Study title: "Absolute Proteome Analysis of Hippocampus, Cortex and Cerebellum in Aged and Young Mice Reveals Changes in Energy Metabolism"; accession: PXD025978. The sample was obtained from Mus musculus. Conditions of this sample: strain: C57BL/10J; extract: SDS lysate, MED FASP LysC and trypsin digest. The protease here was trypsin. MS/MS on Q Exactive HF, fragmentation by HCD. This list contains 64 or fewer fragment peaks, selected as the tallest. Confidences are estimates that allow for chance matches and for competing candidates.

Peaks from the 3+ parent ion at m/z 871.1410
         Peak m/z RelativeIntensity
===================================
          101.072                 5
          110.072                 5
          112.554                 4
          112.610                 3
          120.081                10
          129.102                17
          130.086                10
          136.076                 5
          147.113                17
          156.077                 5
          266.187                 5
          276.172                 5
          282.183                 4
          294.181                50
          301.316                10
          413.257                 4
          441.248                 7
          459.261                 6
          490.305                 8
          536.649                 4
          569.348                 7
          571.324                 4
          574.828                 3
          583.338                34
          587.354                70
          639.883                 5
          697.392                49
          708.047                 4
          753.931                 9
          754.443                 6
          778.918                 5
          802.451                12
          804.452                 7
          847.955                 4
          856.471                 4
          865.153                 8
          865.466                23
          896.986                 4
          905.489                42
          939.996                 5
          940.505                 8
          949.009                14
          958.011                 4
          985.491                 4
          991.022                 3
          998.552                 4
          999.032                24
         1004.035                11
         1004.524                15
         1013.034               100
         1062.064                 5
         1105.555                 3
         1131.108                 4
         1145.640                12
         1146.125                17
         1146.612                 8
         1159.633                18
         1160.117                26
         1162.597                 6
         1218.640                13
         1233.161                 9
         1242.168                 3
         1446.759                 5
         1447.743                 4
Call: VPRVSLERLDLDLTSDSQPPVFK [very high, 99%]
PTMs: none
Precursor error: -0.2 ppm
Bonds covered: 11 of 22
From protein: Transcription intermediary factor 1-beta (Trim28, Q62318)
Protein positions: 485-507
Order taken from the database: V1-D10, S15-D16, P20-V21
Fragment ions: 101.072: imm Q; 120.081: imm F; 129.102: y1-H2O; 130.086: y1-NH3; 147.113: y1; 276.172: y2-H2O; 294.181: y2; 441.248: internal-PPVF; 490.305: y4; 574.828: b10-NH3++; 583.338: b10++; 587.354: y5; 639.883: b11++; 697.392: b12++; 753.931: b13++; 802.451: y7; 804.452: b14++; 865.153: precursor-H2O+++; 865.466: precursor-NH3+++; 896.986: b16-NH3++; 905.489: b16++; 939.996: b17-H2O++; 940.505: b17-NH3++; 949.009: b17++; 1004.035: b18-H2O++; 1004.524: y9; 1013.034: b18++; 1105.555: y10; 1159.633: b21++; 1218.640: y11; 1233.161: b22++; 1446.759: y13